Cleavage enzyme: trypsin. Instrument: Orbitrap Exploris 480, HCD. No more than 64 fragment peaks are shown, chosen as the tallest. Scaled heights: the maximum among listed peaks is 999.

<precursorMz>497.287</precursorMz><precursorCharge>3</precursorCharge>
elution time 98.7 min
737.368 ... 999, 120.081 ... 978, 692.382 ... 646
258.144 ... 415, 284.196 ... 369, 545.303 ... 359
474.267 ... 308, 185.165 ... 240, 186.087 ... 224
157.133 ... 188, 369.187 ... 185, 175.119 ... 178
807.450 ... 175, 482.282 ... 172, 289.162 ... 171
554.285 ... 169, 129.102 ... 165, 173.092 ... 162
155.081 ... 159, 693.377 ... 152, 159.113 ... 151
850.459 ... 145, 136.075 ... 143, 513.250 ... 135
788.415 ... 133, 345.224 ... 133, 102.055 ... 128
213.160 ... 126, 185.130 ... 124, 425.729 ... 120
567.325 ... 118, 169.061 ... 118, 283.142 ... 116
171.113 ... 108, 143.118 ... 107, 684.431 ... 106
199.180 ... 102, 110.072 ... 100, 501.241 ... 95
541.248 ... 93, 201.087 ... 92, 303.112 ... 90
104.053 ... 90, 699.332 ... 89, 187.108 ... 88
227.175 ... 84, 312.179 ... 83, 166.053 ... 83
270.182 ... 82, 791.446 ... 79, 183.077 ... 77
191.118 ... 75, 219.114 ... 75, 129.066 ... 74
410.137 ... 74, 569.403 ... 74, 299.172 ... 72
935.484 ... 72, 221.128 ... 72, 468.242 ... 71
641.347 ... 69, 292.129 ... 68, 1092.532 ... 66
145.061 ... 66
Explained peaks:
175.119  y1
289.162  y2
541.248  y4
737.368  y6
369.187  y6++
850.459  y7
425.729  y7++
567.325  y10++
145.061  b2
258.144  b3
270.182  int. GLV
284.196  int. GLL
110.072  imm(H)
Matches:
1) SGLVGLLLPVHDNR (prob. 99%)
Modifications: none
Monoisotopic mass: 1488.8413 Da
Share of listed intensity explained: 28%
Bonds covered: 8 of 13
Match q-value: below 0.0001
Residues whose order the peaks leave open: S1-G2, G5-L7, P9-V10, H11-D12